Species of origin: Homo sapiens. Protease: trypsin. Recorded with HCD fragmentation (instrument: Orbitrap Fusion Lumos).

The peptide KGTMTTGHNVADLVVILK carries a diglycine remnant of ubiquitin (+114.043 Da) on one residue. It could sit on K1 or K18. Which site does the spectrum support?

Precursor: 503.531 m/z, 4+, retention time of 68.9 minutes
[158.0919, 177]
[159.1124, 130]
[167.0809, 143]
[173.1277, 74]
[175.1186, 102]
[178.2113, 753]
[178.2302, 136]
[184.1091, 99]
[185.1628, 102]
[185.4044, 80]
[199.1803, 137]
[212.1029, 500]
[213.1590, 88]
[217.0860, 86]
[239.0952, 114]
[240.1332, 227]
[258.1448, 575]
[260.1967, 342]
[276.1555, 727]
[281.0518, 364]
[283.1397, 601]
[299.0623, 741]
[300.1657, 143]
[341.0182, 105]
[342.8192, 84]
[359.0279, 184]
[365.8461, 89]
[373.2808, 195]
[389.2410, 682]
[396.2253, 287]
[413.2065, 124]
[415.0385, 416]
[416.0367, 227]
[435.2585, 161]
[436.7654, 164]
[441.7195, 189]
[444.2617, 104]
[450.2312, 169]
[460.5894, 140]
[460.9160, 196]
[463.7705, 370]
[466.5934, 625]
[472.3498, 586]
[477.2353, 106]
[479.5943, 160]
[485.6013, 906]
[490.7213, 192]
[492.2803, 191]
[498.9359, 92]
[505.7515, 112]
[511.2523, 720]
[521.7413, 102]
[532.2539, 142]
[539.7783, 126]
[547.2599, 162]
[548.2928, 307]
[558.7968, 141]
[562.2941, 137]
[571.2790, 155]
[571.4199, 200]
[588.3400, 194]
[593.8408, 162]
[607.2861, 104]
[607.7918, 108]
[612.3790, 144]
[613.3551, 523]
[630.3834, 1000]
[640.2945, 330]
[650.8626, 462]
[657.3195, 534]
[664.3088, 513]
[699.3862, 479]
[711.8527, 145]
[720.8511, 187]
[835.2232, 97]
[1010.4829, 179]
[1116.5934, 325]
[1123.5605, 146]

The assignment to K1 agrees with y_2 at 260.1967, y_4 at 472.3498 and b_12(2+) at 664.3088, while the assignment to K18 does not. The peptide is K[GG]GTMTTGHNVADLVVILK; the site is K1.

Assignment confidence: firm
Ion assignments: y_2 260.1967; b_2-NH3 283.1397; b_2 300.1657; y_3 373.2808; y_4 472.3498; b_9(2+) 521.7413; b_4 532.2539; b_10(2+) 571.2790; y_5 571.4199; y_12-H2O(2+) 630.3834; b_12(2+) 664.3088; b_13-H2O(2+) 711.8527; b_13(2+) 720.8511